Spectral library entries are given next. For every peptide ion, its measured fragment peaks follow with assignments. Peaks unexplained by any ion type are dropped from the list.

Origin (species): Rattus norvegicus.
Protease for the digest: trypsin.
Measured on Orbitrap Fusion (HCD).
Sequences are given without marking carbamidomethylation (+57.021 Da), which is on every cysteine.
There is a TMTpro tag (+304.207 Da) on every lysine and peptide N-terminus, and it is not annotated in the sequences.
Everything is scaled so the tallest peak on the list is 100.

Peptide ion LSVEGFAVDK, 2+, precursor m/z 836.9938
	120.081 / 19 "immonium F"
	159.113 / 3 "int(SV-CO)"
	187.108 / 7 "int(SV)"
	286.140 / 3 "int(VEG)"
	305.215 / 77 "cleaved tag"
	334.140 / 7 "int(EGF)"
	373.172 / 4 "int(SVEG)"
	390.304 / 59 "a(1)"
	418.299 / 98 "b(1)"
	451.321 / 100 "y(1)"
	477.337 / 4 "a(2)"
	487.321 / 16 "b(2)-H2O"
	505.331 / 78 "b(2)"
	566.349 / 54 "y(2)"
	576.406 / 18 "a(3)"
	586.390 / 16 "b(3)-H2O"
	604.400 / 38 "b(3)"
	665.417 / 25 "y(3)"
	705.448 / 8 "a(4)"
	733.443 / 49 "b(4)"
	736.454 / 22 "y(4)"
	790.465 / 34 "b(5)"
	883.521 / 12 "y(5)"
	909.538 / 28 "a(6)"
	937.533 / 39 "b(6)"
	940.545 / 26 "y(6)"
	1008.571 / 40 "b(7)"
	1069.589 / 9 "y(7)"
	1107.639 / 13 "b(8)"
	1168.656 / 4 "y(8)"
	1222.670 / 12 "b(9)"
	1255.684 / 7 "y(9)"
Reliability: 99%

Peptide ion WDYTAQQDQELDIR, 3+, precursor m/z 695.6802
	136.076 / 48 "immonium Y"
	145.098 / 4 "int(TA-CO)"
	155.082 / 5 "int(TA-H2O)"
	158.093 / 5 "y(1)-NH3"
	173.093 / 4 "int(TA)"
	175.119 / 36 "y(1)"
	200.103 / 7 "int(AQ)"
	201.124 / 5 "int(LD-CO)"
	229.119 / 3 "int(LD)"
	244.093 / 11 "int(QD)"
	271.177 / 6 "y(2)-NH3"
	288.204 / 100 "y(2)"
	305.215 / 21 "cleaved tag"
	355.125 / 9 "int(DQE-H2O)"
	373.136 / 4 "int(DQE)"
	403.231 / 7 "y(3)"
	463.300 / 5 "a(1)"
	491.296 / 12 "b(1)"
	516.316 / 8 "y(4)"
	606.322 / 79 "b(2)"
	645.360 / 6 "y(5)"
	741.390 / 9 "a(3)"
	756.389 / 7 "y(6)-NH3"
	769.385 / 24 "b(3)"
	773.417 / 16 "y(6)"
	842.437 / 4 "a(4)"
	852.423 / 16 "b(4)-H2O"
	870.432 / 13 "b(4)"
	888.444 / 13 "y(7)"
	941.470 / 4 "b(5)"
	999.476 / 5 "y(8)-NH3"
	1016.504 / 7 "y(8)"
	1127.535 / 4 "y(9)-NH3"
	1144.562 / 4 "y(9)"
Reliability: 99%

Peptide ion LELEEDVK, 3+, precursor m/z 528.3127
	215.139 / 3 "int(EL-CO)"
	227.067 / 8 "int(ED-H2O)"
	231.098 / 2 "int(EE-CO)"
	241.082 / 13 "int(EE-H2O)"
	243.135 / 7 "int(EL)"
	245.077 / 6 "int(ED)"
	259.093 / 2 "int(EE)"
	305.215 / 18 "cleaved tag"
	390.305 / 10 "a(1)"
	418.299 / 32 "b(1)"
	451.321 / 100 "y(1)"
	519.347 / 19 "a(2)"
	547.342 / 92 "b(2)"
	550.390 / 20 "y(2)"
	632.431 / 7 "a(3)"
	642.416 / 2 "b(3)-H2O"
	660.427 / 30 "b(3)"
	665.417 / 12 "y(3)"
	761.475 / 6 "a(4)"
	789.469 / 25 "b(4)"
	794.458 / 3 "y(4)"
	1033.542 / 12 "b(6)"
Reliability: 99%